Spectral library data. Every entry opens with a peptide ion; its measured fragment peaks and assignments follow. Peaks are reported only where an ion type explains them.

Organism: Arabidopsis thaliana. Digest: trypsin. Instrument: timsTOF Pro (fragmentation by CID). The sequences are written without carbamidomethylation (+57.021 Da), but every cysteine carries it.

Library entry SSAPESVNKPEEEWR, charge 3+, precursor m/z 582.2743
423.193; 4.0 (y6++) / 454.197; 1.3 (b5-H2O) / 487.242; 2.2 (y7++) / 535.755; 1.3 (y8-NH3++)
637.322; 13.2 (y10++) / 785.870; 3.8 (b14++) / 829.407; 1.3 (y14++) / 845.393; 9.8 (y6)
973.502; 4.0 (y7) / 1087.526; 4.3 (y8) / 1402.677; 14.0 (y11) / 1499.726; 100.0 (y12)
1570.766; 25.0 (y13)
Conf.: firm, 99%

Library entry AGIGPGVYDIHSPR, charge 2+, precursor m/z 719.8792
228.138; 3.0 (internal GIG) / 359.208; 9.2 (y3) / 444.232; 4.1 (y7++) / 496.266; 5.0 (y4)
534.317; 4.6 (b7-H2O) / 552.318; 9.8 (b7) / 562.289; 10.6 (y10-NH3++) / 590.313; 4.6 (y11-H2O++)
609.352; 22.4 (y5) / 655.849; 14.1 (y12++) / 707.363; 4.6 (y6-NH3) / 724.384; 19.8 (y6)
887.447; 49.3 (y7) / 1043.539; 19.6 (y9) / 1140.606; 100.0 (y10) / 1197.606; 7.7 (y11)
Conf.: firm, 99%